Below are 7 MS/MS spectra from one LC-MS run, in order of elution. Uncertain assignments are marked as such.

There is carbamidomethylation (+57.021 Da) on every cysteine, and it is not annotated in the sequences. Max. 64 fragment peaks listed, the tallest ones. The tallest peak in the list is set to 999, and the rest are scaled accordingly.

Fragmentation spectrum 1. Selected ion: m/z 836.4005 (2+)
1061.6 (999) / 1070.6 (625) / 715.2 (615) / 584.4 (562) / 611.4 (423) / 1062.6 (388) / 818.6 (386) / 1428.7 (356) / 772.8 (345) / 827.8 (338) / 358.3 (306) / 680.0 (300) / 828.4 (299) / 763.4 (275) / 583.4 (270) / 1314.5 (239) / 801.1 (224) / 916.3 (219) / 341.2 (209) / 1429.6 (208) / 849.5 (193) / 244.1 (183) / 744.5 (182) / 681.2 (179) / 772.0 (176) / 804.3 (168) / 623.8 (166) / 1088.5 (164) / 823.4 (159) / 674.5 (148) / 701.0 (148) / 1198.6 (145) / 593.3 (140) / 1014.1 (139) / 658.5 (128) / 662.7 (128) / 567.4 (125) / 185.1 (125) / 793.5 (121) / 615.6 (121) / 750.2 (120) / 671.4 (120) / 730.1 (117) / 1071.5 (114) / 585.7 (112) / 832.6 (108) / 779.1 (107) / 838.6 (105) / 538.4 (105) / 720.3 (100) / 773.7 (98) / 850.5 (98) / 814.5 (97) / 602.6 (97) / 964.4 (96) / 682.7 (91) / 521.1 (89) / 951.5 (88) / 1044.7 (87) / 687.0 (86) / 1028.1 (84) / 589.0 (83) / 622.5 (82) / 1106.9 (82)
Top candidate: ALECHPDKHPENPK
Reliability: near certain
Runners-up: none close
Chemical formula: C71H110N22O23S
Matched intensity: 55%
From protein: DnaJ homolog subfamily C member 12 (DNAJC12, Q9UKB3)
Observed mass: 1670.786 Da
Labelled peaks:
1061.6 (999) (y9) / 1070.6 (625) (?) / 715.2 (615) (b12++) / 584.4 (562) (y5) / 611.4 (423) (b5) / 1062.6 (388) (y9 M+1) / 818.6 (386) (?) / 1428.7 (356) (b12) / 772.8 (345) (?) / 827.8 (338) (prec-H2O++) / 358.3 (306) (y3) / 680.0 (300) (y11++) / 828.4 (299) (?) / 763.4 (275) (b13++) / 583.4 (270) (a5) / 1314.5 (239) (?) / 801.1 (224) (y13++) / 916.3 (219) (?) / 341.2 (209) (y3-NH3) / 1429.6 (208) (b12 M+1) / 849.5 (193) (y7) / 244.1 (183) (y2) / 744.5 (182) (y12++) / 681.2 (179) (?) / 772.0 (176) (?) / 804.3 (168) (?) / 623.8 (166) (?) / 1088.5 (164) (b9) / 823.4 (159) (b7) / 674.5 (148) (?) / 701.0 (148) (?) / 1198.6 (145) (y10) / 593.3 (140) (b5-H2O) / 1014.1 (139) (?) / 658.5 (128) (?) / 662.7 (128) (?) / 567.4 (125) (y5-NH3) / 185.1 (125) (b2) / 793.5 (121) (?) / 615.6 (121) (?) / 750.2 (120) (?) / 671.4 (120) (?) / 730.1 (117) (?) / 1071.5 (114) (?) / 585.7 (112) (?) / 832.6 (108) (?) / 779.1 (107) (?) / 838.6 (105) (?) / 538.4 (105) (?) / 720.3 (100) (?) / 773.7 (98) (?) / 850.5 (98) (y7 M+1) / 814.5 (97) (?) / 602.6 (97) (?) / 964.4 (96) (y8) / 682.7 (91) (?) / 521.1 (89) (?) / 951.5 (88) (b8) / 1044.7 (87) (?) / 687.0 (86) (?) / 1028.1 (84) (?) / 589.0 (83) (?) / 622.5 (82) (?) / 1106.9 (82) (?)

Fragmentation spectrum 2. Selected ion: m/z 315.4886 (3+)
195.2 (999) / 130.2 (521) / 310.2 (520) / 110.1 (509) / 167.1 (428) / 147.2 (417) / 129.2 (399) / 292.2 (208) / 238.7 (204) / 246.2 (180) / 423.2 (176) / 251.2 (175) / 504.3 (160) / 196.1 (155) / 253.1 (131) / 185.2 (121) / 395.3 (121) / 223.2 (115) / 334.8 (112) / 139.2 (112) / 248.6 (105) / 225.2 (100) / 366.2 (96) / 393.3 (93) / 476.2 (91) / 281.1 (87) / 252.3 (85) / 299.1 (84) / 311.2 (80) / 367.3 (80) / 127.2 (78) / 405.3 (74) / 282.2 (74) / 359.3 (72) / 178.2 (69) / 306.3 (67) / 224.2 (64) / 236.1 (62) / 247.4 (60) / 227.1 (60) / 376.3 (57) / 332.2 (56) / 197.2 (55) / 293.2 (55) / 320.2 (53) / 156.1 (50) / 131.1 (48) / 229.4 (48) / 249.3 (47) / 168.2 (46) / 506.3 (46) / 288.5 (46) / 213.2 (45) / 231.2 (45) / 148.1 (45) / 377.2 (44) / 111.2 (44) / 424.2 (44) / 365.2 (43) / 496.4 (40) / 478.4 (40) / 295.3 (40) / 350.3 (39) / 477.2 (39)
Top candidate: EM[Oxidation]GDHLVK
Reliability: near certain
Runners-up: none close
Chemical formula: C39H65N11O14S
Matched intensity: 23%
From protein: 4-hydroxyphenylpyruvate dioxygenase (HPD, P32754)
Observed mass: 943.444 Da
Labelled peaks:
195.2 (999) (?) / 130.2 (521) (?) / 310.2 (520) (?) / 110.1 (509) (H immonium) / 167.1 (428) (?) / 147.2 (417) (y1) / 129.2 (399) (y1-H2O) / 292.2 (208) (?) / 238.7 (204) (?) / 246.2 (180) (y2) / 423.2 (176) (?) / 251.2 (175) (?) / 504.3 (160) (?) / 196.1 (155) (?) / 253.1 (131) (?) / 185.2 (121) (?) / 395.3 (121) (?) / 223.2 (115) (?) / 334.8 (112) (y6++) / 139.2 (112) (?) / 248.6 (105) (y4++) / 225.2 (100) (b4++) / 366.2 (96) (?) / 393.3 (93) (?) / 476.2 (91) (?) / 281.1 (87) (?) / 252.3 (85) (?) / 299.1 (84) (?) / 311.2 (80) (?) / 367.3 (80) (?) / 127.2 (78) (?) / 405.3 (74) (?) / 282.2 (74) (?) / 359.3 (72) (y3) / 178.2 (69) (?) / 306.3 (67) (?) / 224.2 (64) (?) / 236.1 (62) (?) / 247.4 (60) (?) / 227.1 (60) (?) / 376.3 (57) (?) / 332.2 (56) (?) / 197.2 (55) (?) / 293.2 (55) (?) / 320.2 (53) (?) / 156.1 (50) (?) / 131.1 (48) (?) / 229.4 (48) (?) / 249.3 (47) (?) / 168.2 (46) (?) / 506.3 (46) (?) / 288.5 (46) (?) / 213.2 (45) (?) / 231.2 (45) (?) / 148.1 (45) (?) / 377.2 (44) (?) / 111.2 (44) (?) / 424.2 (44) (?) / 365.2 (43) (?) / 496.4 (40) (y4) / 478.4 (40) (?) / 295.3 (40) (?) / 350.3 (39) (?) / 477.2 (39) (?)

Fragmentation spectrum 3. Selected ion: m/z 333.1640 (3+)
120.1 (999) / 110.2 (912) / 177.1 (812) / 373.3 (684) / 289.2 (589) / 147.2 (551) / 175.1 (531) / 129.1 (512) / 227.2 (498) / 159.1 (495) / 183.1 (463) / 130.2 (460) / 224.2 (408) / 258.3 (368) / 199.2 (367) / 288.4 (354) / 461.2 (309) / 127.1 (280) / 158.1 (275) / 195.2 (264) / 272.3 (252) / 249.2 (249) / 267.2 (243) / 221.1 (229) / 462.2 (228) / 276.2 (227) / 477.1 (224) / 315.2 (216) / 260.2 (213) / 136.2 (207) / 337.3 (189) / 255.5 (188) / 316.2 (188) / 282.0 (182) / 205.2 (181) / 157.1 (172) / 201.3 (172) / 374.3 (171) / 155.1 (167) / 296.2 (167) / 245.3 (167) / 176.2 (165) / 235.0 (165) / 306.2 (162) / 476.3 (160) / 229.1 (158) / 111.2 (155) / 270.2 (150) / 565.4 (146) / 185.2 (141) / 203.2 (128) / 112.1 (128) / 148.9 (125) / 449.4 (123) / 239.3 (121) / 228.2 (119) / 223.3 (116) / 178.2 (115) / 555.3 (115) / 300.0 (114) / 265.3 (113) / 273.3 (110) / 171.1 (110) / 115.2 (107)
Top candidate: QEMGTYLR
Reliability: likely
Runners-up: KFAETDMR - long shot
The evidence is split between these peptides.
Observed mass: 996.470 Da
Labelled peaks, assuming the first:
120.1 (999) (?) / 110.2 (912) (?) / 177.1 (812) (?) / 373.3 (684) (?) / 289.2 (589) (?) / 147.2 (551) (?) / 175.1 (531) (y1) / 129.1 (512) (?) / 227.2 (498) (?) / 159.1 (495) (?) / 183.1 (463) (?) / 130.2 (460) (?) / 224.2 (408) (?) / 258.3 (368) (b2) / 199.2 (367) (?) / 288.4 (354) (y2) / 461.2 (309) (?) / 127.1 (280) (?) / 158.1 (275) (?) / 195.2 (264) (?) / 272.3 (252) (?) / 249.2 (249) (?) / 267.2 (243) (?) / 221.1 (229) (?) / 462.2 (228) (?) / 276.2 (227) (?) / 477.1 (224) (?) / 315.2 (216) (?) / 260.2 (213) (?) / 136.2 (207) (Y immonium) / 337.3 (189) (?) / 255.5 (188) (?) / 316.2 (188) (?) / 282.0 (182) (?) / 205.2 (181) (?) / 157.1 (172) (?) / 201.3 (172) (?) / 374.3 (171) (?) / 155.1 (167) (?) / 296.2 (167) (?) / 245.3 (167) (?) / 176.2 (165) (?) / 235.0 (165) (?) / 306.2 (162) (?) / 476.3 (160) (?) / 229.1 (158) (?) / 111.2 (155) (?) / 270.2 (150) (?) / 565.4 (146) (?) / 185.2 (141) (?) / 203.2 (128) (?) / 112.1 (128) (?) / 148.9 (125) (?) / 449.4 (123) (?) / 239.3 (121) (?) / 228.2 (119) (?) / 223.3 (116) (?) / 178.2 (115) (?) / 555.3 (115) (?) / 300.0 (114) (?) / 265.3 (113) (?) / 273.3 (110) (?) / 171.1 (110) (?) / 115.2 (107) (?)

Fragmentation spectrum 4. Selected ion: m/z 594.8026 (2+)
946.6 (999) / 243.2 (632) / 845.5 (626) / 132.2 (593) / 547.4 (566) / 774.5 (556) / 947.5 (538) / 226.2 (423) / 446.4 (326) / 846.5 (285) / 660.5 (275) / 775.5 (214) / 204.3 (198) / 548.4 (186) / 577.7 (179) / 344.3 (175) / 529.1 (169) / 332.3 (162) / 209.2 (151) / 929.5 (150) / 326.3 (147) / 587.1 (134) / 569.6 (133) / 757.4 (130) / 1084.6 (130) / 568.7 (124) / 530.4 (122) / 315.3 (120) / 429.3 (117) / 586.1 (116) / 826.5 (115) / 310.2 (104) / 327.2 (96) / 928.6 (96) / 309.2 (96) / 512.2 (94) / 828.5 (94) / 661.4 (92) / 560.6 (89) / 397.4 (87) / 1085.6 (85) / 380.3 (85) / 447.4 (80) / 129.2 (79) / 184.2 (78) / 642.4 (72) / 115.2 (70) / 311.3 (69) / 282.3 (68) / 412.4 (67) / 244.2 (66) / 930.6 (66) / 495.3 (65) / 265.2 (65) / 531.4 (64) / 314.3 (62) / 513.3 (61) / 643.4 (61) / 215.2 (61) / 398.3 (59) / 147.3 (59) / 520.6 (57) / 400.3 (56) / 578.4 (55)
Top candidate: NQTANLTNQGK
Reliability: near certain
Runners-up: none close
Chemical formula: C47H81N17O19
Matched intensity: 69%
From protein: Solute carrier organic anion transporter family member 1B3 (SLCO1B3, Q9NPD5)
Observed mass: 1187.591 Da
Labelled peaks:
946.6 (999) (y9) / 243.2 (632) (b2) / 845.5 (626) (y8) / 132.2 (593) (?) / 547.4 (566) (y5) / 774.5 (556) (y7) / 947.5 (538) (y9 M+1) / 226.2 (423) (b2-NH3) / 446.4 (326) (y4) / 846.5 (285) (y8 M+1) / 660.5 (275) (y6) / 775.5 (214) (y7 M+1) / 204.3 (198) (y2) / 548.4 (186) (y5 M+1) / 577.7 (179) (?) / 344.3 (175) (b3) / 529.1 (169) (?) / 332.3 (162) (y3) / 209.2 (151) (?) / 929.5 (150) (y9-NH3) / 326.3 (147) (b3-H2O) / 587.1 (134) (?) / 569.6 (133) (?) / 757.4 (130) (?) / 1084.6 (130) (?) / 568.7 (124) (?) / 530.4 (122) (y5-NH3) / 315.3 (120) (y3-NH3) / 429.3 (117) (y4-NH3) / 586.1 (116) (prec-H2O++) / 826.5 (115) (?) / 310.2 (104) (?) / 327.2 (96) (?) / 928.6 (96) (y9-H2O) / 309.2 (96) (?) / 512.2 (94) (b5-NH3) / 828.5 (94) (y8-NH3) / 661.4 (92) (y6 M+1) / 560.6 (89) (?) / 397.4 (87) (b4-H2O) / 1085.6 (85) (?) / 380.3 (85) (?) / 447.4 (80) (y4 M+1) / 129.2 (79) (y1-H2O) / 184.2 (78) (?) / 642.4 (72) (?) / 115.2 (70) (?) / 311.3 (69) (?) / 282.3 (68) (?) / 412.4 (67) (?) / 244.2 (66) (?) / 930.6 (66) (y9-NH3 M+1) / 495.3 (65) (?) / 265.2 (65) (?) / 531.4 (64) (?) / 314.3 (62) (y3-H2O) / 513.3 (61) (?) / 643.4 (61) (?) / 215.2 (61) (a2) / 398.3 (59) (?) / 147.3 (59) (y1) / 520.6 (57) (?) / 400.3 (56) (?) / 578.4 (55) (?)

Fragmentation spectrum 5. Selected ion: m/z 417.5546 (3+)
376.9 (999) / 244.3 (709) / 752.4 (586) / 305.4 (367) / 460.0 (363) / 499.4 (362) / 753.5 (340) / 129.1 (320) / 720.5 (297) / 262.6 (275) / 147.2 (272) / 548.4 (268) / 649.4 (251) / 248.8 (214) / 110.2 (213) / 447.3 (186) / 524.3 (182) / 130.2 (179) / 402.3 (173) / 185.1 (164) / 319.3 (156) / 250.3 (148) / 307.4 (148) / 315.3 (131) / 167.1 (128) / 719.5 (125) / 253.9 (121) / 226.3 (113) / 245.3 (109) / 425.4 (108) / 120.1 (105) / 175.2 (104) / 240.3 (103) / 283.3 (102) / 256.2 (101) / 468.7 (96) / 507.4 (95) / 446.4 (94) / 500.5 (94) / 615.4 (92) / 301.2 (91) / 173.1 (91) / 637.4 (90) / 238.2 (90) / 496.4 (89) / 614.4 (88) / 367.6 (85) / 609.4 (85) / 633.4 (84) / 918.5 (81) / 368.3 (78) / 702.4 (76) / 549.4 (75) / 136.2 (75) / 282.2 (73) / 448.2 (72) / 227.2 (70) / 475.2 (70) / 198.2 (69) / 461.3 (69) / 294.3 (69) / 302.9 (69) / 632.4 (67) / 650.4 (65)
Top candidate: HRETLDPSAPK
Reliability: near certain
Runners-up: none close
Chemical formula: C53H87N17O18
Matched intensity: 53%
From protein: Cytochrome P450 2B6 (CYP2B6, P20813)
Observed mass: 1249.642 Da
Labelled peaks:
376.9 (999) (b6++) / 244.3 (709) (y2) / 752.4 (586) (b6) / 305.4 (367) (?) / 460.0 (363) (b8-H2O++) / 499.4 (362) (y5) / 753.5 (340) (b6 M+1) / 129.1 (320) (y1-H2O) / 720.5 (297) (?) / 262.6 (275) (b4++) / 147.2 (272) (y1) / 548.4 (268) (?) / 649.4 (251) (?) / 248.8 (214) (?) / 110.2 (213) (H immonium) / 447.3 (186) (?) / 524.3 (182) (b4) / 130.2 (179) (?) / 402.3 (173) (y4) / 185.1 (164) (?) / 319.3 (156) (b5++) / 250.3 (148) (y5++) / 307.4 (148) (?) / 315.3 (131) (y3) / 167.1 (128) (?) / 719.5 (125) (?) / 253.9 (121) (?) / 226.3 (113) (?) / 245.3 (109) (?) / 425.4 (108) (b7++) / 120.1 (105) (?) / 175.2 (104) (?) / 240.3 (103) (?) / 283.3 (102) (?) / 256.2 (101) (?) / 468.7 (96) (?) / 507.4 (95) (?) / 446.4 (94) (?) / 500.5 (94) (y5 M+1) / 615.4 (92) (?) / 301.2 (91) (?) / 173.1 (91) (?) / 637.4 (90) (b5) / 238.2 (90) (?) / 496.4 (89) (?) / 614.4 (88) (y6) / 367.6 (85) (?) / 609.4 (85) (?) / 633.4 (84) (?) / 918.5 (81) (b8-H2O) / 368.3 (78) (?) / 702.4 (76) (?) / 549.4 (75) (?) / 136.2 (75) (?) / 282.2 (73) (?) / 448.2 (72) (?) / 227.2 (70) (?) / 475.2 (70) (?) / 198.2 (69) (?) / 461.3 (69) (?) / 294.3 (69) (b2) / 302.9 (69) (?) / 632.4 (67) (?) / 650.4 (65) (?)

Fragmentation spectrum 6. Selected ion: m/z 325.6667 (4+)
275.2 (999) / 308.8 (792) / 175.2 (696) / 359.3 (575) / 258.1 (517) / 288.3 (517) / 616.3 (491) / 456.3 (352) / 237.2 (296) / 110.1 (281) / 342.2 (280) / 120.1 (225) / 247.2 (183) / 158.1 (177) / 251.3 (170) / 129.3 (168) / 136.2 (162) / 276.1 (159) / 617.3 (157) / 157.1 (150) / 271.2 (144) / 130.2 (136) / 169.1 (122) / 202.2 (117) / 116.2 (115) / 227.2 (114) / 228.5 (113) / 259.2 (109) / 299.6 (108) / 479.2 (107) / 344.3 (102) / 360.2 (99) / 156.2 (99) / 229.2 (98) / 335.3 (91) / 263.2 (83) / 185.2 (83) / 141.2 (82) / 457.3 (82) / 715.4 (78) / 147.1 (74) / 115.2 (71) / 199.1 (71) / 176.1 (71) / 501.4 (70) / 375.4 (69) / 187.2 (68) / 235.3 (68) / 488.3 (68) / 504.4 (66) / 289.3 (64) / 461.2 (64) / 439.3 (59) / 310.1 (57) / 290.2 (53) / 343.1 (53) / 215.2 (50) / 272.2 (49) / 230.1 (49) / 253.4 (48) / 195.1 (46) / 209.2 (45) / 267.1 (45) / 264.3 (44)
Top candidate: HHPEDVEPALR
Reliability: near certain
Runners-up: none close
Chemical formula: C56H86N18O18
Matched intensity: 57%
From protein: Aldo-keto reductase family 1 member A1 (AKR1A1, P14550)
Observed mass: 1298.638 Da
Labelled peaks:
275.2 (999) (b2) / 308.8 (792) (b5++) / 175.2 (696) (y1) / 359.3 (575) (y3) / 258.1 (517) (?) / 288.3 (517) (y2) / 616.3 (491) (b5) / 456.3 (352) (y4) / 237.2 (296) (?) / 110.1 (281) (H immonium) / 342.2 (280) (?) / 120.1 (225) (?) / 247.2 (183) (a2) / 158.1 (177) (y1-NH3) / 251.3 (170) (b4++) / 129.3 (168) (?) / 136.2 (162) (?) / 276.1 (159) (?) / 617.3 (157) (b5 M+1) / 157.1 (150) (y1-H2O) / 271.2 (144) (y2-NH3) / 130.2 (136) (?) / 169.1 (122) (?) / 202.2 (117) (?) / 116.2 (115) (?) / 227.2 (114) (?) / 228.5 (113) (?) / 259.2 (109) (?) / 299.6 (108) (?) / 479.2 (107) (?) / 344.3 (102) (a3) / 360.2 (99) (y3 M+1) / 156.2 (99) (?) / 229.2 (98) (?) / 335.3 (91) (?) / 263.2 (83) (?) / 185.2 (83) (?) / 141.2 (82) (?) / 457.3 (82) (y4 M+1) / 715.4 (78) (b6) / 147.1 (74) (?) / 115.2 (71) (?) / 199.1 (71) (?) / 176.1 (71) (?) / 501.4 (70) (b4) / 375.4 (69) (?) / 187.2 (68) (?) / 235.3 (68) (?) / 488.3 (68) (?) / 504.4 (66) (?) / 289.3 (64) (?) / 461.2 (64) (?) / 439.3 (59) (y4-NH3) / 310.1 (57) (?) / 290.2 (53) (?) / 343.1 (53) (?) / 215.2 (50) (?) / 272.2 (49) (?) / 230.1 (49) (?) / 253.4 (48) (?) / 195.1 (46) (?) / 209.2 (45) (?) / 267.1 (45) (?) / 264.3 (44) (?)

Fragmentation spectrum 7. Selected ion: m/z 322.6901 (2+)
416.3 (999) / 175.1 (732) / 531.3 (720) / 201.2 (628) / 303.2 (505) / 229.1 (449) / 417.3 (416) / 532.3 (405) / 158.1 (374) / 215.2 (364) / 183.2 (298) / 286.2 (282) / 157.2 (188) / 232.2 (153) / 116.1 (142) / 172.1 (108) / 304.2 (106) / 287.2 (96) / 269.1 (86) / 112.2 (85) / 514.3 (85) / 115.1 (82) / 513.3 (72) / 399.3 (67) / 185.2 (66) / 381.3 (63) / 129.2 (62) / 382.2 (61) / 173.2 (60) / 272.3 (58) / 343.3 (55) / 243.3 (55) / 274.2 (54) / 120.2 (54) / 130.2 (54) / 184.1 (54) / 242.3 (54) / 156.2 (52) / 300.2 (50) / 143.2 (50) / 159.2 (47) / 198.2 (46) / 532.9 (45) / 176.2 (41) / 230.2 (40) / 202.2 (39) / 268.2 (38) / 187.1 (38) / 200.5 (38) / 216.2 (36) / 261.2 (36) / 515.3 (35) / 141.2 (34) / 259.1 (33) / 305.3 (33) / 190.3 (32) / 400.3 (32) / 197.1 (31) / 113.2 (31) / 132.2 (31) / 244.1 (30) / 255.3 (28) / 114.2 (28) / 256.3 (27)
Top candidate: NGGVGIK
Reliability: toss-up
Runners-up: none close
Observed mass: 643.366 Da
Labelled peaks:
416.3 (999) (y4) / 175.1 (732) (?) / 531.3 (720) (?) / 201.2 (628) (a3) / 303.2 (505) (?) / 229.1 (449) (b3) / 417.3 (416) (?) / 532.3 (405) (?) / 158.1 (374) (?) / 215.2 (364) (?) / 183.2 (298) (?) / 286.2 (282) (?) / 157.2 (188) (?) / 232.2 (153) (?) / 116.1 (142) (?) / 172.1 (108) (b2) / 304.2 (106) (?) / 287.2 (96) (?) / 269.1 (86) (?) / 112.2 (85) (?) / 514.3 (85) (?) / 115.1 (82) (?) / 513.3 (72) (?) / 399.3 (67) (?) / 185.2 (66) (?) / 381.3 (63) (?) / 129.2 (62) (?) / 382.2 (61) (?) / 173.2 (60) (?) / 272.3 (58) (?) / 343.3 (55) (?) / 243.3 (55) (?) / 274.2 (54) (?) / 120.2 (54) (?) / 130.2 (54) (?) / 184.1 (54) (?) / 242.3 (54) (?) / 156.2 (52) (?) / 300.2 (50) (?) / 143.2 (50) (?) / 159.2 (47) (?) / 198.2 (46) (?) / 532.9 (45) (?) / 176.2 (41) (?) / 230.2 (40) (?) / 202.2 (39) (?) / 268.2 (38) (?) / 187.1 (38) (?) / 200.5 (38) (?) / 216.2 (36) (?) / 261.2 (36) (?) / 515.3 (35) (?) / 141.2 (34) (?) / 259.1 (33) (?) / 305.3 (33) (?) / 190.3 (32) (?) / 400.3 (32) (?) / 197.1 (31) (?) / 113.2 (31) (?) / 132.2 (31) (?) / 244.1 (30) (?) / 255.3 (28) (?) / 114.2 (28) (?) / 256.3 (27) (?)

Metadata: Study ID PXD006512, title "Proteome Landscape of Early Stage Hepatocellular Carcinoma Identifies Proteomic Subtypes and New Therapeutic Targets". Taxon: Homo sapiens. The proteins underwent trypsin digestion. These are HCD spectra acquired on Orbitrap Fusion. Fragment m/z values are accurate only to about 0.5.